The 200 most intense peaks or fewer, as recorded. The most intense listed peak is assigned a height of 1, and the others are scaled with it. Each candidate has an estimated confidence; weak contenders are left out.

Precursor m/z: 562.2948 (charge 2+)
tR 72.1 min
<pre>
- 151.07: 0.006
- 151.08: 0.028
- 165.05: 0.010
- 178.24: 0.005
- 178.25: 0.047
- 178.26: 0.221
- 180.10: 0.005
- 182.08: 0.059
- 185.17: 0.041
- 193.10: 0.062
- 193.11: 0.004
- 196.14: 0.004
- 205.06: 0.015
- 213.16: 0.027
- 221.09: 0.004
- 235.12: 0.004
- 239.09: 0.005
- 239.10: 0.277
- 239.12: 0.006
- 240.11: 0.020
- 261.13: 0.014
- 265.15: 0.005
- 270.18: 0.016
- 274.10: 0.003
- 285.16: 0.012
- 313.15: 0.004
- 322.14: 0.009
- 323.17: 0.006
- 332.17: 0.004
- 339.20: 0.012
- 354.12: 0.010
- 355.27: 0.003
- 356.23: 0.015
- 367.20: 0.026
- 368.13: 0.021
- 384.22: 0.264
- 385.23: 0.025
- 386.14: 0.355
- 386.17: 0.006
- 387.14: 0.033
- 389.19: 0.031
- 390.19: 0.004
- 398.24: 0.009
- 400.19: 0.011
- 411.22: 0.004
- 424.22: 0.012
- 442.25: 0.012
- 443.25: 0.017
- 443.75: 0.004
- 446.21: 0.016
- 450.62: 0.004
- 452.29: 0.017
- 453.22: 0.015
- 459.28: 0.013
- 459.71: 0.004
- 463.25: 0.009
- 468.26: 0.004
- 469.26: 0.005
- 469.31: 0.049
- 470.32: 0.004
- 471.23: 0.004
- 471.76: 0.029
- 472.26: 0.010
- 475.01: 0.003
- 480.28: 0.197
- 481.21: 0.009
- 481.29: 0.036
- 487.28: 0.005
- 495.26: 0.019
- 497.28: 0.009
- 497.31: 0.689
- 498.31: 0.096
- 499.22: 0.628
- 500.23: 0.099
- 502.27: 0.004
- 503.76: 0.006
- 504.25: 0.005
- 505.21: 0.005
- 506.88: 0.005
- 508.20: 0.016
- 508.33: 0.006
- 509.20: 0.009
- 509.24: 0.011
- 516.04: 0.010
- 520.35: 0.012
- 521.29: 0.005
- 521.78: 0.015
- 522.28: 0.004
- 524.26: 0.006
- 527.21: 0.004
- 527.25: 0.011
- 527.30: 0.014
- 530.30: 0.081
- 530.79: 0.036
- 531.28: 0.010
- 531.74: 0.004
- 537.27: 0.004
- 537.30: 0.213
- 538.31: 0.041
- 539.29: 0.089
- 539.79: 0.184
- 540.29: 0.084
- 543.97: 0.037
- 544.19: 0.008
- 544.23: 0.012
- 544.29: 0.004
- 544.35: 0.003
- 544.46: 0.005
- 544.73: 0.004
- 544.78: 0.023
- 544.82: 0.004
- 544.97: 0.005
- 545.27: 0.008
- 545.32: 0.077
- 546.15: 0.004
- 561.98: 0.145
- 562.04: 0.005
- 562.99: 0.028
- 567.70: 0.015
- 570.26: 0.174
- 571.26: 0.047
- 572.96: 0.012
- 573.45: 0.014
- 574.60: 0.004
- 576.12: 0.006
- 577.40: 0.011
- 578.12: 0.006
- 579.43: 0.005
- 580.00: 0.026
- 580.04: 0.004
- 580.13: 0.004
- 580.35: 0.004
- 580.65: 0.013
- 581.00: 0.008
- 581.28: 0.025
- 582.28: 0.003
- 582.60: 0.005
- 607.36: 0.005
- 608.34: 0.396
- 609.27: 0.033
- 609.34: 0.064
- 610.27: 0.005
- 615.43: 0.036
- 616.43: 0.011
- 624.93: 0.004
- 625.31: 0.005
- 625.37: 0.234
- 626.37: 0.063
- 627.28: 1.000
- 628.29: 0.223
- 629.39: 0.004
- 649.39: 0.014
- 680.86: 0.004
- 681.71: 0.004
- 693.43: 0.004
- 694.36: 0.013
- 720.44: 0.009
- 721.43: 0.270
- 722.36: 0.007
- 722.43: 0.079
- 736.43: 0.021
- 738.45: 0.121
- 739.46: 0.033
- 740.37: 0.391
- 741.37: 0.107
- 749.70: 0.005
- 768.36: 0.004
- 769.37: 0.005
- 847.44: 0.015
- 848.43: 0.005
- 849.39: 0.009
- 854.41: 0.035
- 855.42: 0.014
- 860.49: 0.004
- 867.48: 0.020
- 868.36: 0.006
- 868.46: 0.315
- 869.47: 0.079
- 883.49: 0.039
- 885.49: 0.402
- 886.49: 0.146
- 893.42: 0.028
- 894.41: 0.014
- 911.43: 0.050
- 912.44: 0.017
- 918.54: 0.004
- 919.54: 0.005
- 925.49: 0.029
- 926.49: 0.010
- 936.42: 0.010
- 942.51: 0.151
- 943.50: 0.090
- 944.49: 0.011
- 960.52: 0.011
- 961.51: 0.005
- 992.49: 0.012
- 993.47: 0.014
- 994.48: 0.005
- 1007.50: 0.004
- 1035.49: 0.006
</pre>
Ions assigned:
- y1 +Y, 182.08
- y2 +G, 239.10
- y3 +M(ox), 386.14
- y4 +L, 499.22
- y5 +A, 570.26
- y6 +G, 627.28
- y7 +I, 740.37
- y8 +N, 854.41
- y9 +G, 911.43
- b2 +VI, 213.16
- b3 +G, 270.18
- b4 +N, 384.22
- b5 +I, 497.31
- b7 +GA, 625.37
- b8 +L, 738.45
- b9 +M(ox), 885.49
- b10 +G, 942.51
- y2-H2O, 221.09
- y3-CH4SO, 322.14
- y3-H2O, 368.13
- y4-H2O, 481.21
- y9-NH3, 894.41
- y10-CH4SO, 960.52
- b4-NH3, 367.20
- b5-NH3, 480.28
- b6-NH3, 537.30
- b7-H2O, 607.36
- b7-NH3, 608.34
- b8-H2O, 720.44
- b8-NH3, 721.43
- b9-H2O, 867.48
- b9-NH3, 868.46
- b10-NH3, 925.49
- a2, 185.17
- a4, 356.23
- a5, 469.31
- parent-CH4SO^2+, 530.30
- internal M(ox)G, 205.06
- internal LM(ox), 261.13
- internal IGN, 285.16
- internal ALM(ox), 332.17
- internal GALM(ox), 389.19
- internal IGNI, 398.24
- y2 iso1, 240.11
- b4 iso1, 385.23
- y3 iso1, 387.14
- internal GALM(ox) iso1, 390.19
- a5 iso1, 470.32
- b5-NH3 iso1, 481.29
- b5 iso1, 498.31
- y4 iso1, 500.23
- parent-CH4SO^2+ iso1, 530.79
- b6-NH3 iso1, 538.31
- y5 iso1, 571.26
- b7-NH3 iso1, 609.34
- b7 iso1, 626.37
- y6 iso1, 628.29
- b8-NH3 iso1, 722.43
- b8 iso1, 739.46
- y7 iso1, 741.37
- y8 iso1, 855.42
- b9-NH3 iso1, 869.47
- b9 iso1, 886.49
- y9 iso1, 912.44
- b10-NH3 iso1, 926.49
What it could be:
1) VIGNIGALM(ox)GY, probability 0.99
Cleavages seen: 9 of 10; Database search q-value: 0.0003; Protein: Interferon alpha-inducible protein 6 (IFI6, P09912); Location: 107-117; Taxon: Homo sapiens; Precursor neutral mass: 1122.575 Da; Order not shown by the fragments: V1-I2

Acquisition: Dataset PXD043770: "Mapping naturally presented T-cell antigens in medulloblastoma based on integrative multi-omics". Species sampled: Homo sapiens. The sample: material: brain tumor tissue; clinical group: medulloblastoma; extract: HLA class I immunoprecipitation (W6/32). The analysis was done without digesting the sample with a protease. Setup: Orbitrap Fusion Lumos, CID.